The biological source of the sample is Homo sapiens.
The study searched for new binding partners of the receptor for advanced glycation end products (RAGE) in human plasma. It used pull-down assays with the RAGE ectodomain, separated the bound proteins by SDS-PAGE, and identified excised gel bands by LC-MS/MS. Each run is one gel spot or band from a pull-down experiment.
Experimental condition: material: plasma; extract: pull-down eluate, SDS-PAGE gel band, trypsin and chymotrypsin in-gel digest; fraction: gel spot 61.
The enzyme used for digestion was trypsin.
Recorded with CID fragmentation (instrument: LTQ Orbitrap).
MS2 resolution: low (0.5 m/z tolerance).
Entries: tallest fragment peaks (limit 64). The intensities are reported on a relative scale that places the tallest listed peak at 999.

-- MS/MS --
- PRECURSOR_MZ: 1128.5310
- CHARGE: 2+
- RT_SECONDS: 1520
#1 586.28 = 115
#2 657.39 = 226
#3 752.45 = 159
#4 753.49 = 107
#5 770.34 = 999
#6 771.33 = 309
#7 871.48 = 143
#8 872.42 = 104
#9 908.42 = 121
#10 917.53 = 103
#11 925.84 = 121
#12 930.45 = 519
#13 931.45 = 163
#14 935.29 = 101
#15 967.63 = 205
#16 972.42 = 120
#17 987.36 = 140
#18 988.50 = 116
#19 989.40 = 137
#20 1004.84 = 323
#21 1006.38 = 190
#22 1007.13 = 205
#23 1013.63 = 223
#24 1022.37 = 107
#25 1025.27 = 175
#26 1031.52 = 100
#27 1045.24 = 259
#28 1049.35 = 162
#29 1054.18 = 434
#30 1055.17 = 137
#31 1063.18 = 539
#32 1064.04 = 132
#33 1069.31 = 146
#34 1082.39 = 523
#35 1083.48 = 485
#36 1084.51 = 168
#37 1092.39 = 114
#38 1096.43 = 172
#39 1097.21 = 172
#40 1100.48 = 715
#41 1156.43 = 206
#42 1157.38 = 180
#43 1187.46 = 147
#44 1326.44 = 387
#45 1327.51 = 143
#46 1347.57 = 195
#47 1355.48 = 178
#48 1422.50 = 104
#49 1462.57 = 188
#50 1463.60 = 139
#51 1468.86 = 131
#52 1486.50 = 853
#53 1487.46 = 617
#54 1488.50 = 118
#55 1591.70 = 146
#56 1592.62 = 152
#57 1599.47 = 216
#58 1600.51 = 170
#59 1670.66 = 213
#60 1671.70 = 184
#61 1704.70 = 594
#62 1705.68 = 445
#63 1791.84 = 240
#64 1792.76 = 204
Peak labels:
1069.31	y9
1156.43	y10
1326.44	y12
1486.50	y13
1670.66	y15
586.28	b5
657.39	b6
770.34	b7
930.45	b8
987.36	b9
1100.48	b10
1187.46	b11
1347.57	b12
1462.57	b13
1591.70	b14
1704.70	b15
1791.84	b16
1063.18	b19++
752.45	b7-H2O
1082.39	b10-H2O
771.33	b7 iso1
931.45	b8 iso1
1157.38	y10 iso1
1327.51	y12 iso1
1463.60	b13 iso1
1487.46	y13 iso1
1592.62	b14 iso1
1671.70	y15 iso1
1705.68	b15 iso1
1792.76	b16 iso1
Top candidate: TKDLQAIC(+57.02)GISC(+57.02)DELSSM(+15.99)VL
Probability: 99%
Modifications: carbamidomethylation on C8, carbamidomethylation on C12 and oxidation on M18
Monoisotopic mass: 2255.0484 Da
Cleavages seen: 13 of 19
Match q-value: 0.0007
Protein: Thrombospondin-1 (THBS1, P07996)
Position in protein: 263-282
Species: Homo sapiens
Specificity: one end was not made by the enzyme